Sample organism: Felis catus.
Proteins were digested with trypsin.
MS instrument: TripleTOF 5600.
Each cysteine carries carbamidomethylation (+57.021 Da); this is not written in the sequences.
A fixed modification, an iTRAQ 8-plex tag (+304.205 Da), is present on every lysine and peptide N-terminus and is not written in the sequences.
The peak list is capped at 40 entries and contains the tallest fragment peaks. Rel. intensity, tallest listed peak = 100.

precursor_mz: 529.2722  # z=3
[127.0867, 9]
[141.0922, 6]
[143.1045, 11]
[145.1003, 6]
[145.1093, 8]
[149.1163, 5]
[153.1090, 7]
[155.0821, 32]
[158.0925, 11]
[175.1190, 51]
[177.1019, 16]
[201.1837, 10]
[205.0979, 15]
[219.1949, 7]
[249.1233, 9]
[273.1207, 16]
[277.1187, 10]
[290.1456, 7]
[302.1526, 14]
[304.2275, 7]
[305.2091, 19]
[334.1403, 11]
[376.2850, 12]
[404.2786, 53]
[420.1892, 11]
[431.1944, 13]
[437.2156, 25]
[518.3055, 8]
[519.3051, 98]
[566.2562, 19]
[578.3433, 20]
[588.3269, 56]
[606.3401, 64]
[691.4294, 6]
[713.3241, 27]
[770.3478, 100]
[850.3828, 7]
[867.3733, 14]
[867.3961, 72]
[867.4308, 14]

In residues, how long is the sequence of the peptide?
Its length is 11 residues.

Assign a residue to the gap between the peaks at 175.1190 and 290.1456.
Spacing 115.0266 -> aspartate (D), residue mass 115.0269.

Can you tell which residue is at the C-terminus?
Arginine, symbol R.

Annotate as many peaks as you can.
y1 (175.1190); y2 (290.1456); y3 (437.2156); y4 (566.2562); y5 (713.3241); y6 (770.3478); y7 (867.3961); b1 (404.2786); b2 (519.3051); b3 (606.3401); y1-NH3 (158.0925); y2-NH3 (273.1207); y3-NH3 (420.1892); y7-NH3 (850.3828); b3-H2O (588.3269); a1 (376.2850); a3 (578.3433); int(PG-CO) (127.0867); int(PG) (155.0821); int(GF-CO) (177.1019); int(GF) (205.0979); int(FE-CO) (249.1233); int(FE) (277.1187); int(GFE) (334.1403); int(PGFE) (431.1944)

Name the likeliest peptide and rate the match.
VDSIPGFEFDR
ID confidence: 99%

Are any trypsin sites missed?
Missed cleavages: none.

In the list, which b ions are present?
b1, b2 and b3.

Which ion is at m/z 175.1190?
What appears at m/z 175.1190 is y1, namely the last residue (R), charge 1+.